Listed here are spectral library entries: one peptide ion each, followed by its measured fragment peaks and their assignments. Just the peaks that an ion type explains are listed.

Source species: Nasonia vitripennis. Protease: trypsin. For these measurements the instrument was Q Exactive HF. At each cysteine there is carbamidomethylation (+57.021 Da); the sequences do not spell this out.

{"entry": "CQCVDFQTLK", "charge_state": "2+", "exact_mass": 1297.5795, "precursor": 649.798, "msms": [[101.071, 14, "imm. Q"], [120.081, 58, "imm. F"], [129.102, 100, "y1-H2O"], [130.086, 29, "y1-NH3"], [133.043, 34, "a1"], [147.113, 57, "y1"], [260.196, 47, "y2"], [272.069, 15, "b2-NH3"], [289.095, 36, "b2"], [361.243, 11, "y3"], [449.126, 13, "b3"], [636.370, 17, "y5"], [640.792, 10, "prec-H2O 2+"], [850.463, 19, "y7"], [1010.493, 43, "y8"]]}
Match confidence: almost certain